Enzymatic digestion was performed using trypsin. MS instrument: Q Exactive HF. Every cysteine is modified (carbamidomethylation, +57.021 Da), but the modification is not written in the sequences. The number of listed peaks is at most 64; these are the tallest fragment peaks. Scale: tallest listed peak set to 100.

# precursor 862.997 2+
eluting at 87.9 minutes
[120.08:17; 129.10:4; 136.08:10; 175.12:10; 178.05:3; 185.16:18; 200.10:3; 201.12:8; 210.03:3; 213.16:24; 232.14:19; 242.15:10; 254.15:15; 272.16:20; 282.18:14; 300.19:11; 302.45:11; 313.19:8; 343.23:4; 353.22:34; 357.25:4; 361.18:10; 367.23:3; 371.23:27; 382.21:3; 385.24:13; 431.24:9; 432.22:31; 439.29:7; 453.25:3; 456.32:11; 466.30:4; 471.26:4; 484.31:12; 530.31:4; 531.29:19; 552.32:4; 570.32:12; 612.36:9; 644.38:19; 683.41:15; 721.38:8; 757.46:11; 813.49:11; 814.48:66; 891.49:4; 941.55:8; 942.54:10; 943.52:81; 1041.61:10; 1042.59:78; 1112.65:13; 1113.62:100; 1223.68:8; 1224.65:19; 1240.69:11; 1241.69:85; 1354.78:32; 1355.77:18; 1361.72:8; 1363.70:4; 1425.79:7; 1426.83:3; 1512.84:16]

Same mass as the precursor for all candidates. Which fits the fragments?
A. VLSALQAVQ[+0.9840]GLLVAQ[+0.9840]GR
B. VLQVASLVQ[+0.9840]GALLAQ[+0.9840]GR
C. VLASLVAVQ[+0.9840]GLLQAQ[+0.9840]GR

Option A: VLSALQAVQ[+0.9840]GLLVAQ[+0.9840]GR. How many b and y ions does each candidate match? 20 for A, 6 for B and 10 for C.

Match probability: 0.99
Marked peaks:
mz,ion
175.12,y1
232.14,y2
361.18,y3
432.22,y4
531.29,y5
644.38,y6
757.46,y7
814.48,y8
943.52,y9
1042.59,y10
1113.62,y11
1241.69,y12
1354.78,y13
1425.79,y14
1512.84,y15
213.16,b2
300.19,b3
371.23,b4
484.31,b5
683.41,b7
1224.65,y12-NH3
282.18,b3-H2O
353.22,b4-H2O
466.30,b5-H2O
185.16,a2
343.23,a4
456.32,a5
200.10,int QA
201.12,int LS
242.15,int LQ
254.15,int LSA-H2O
272.16,int LSA
313.19,int ALQ
385.24,int LSAL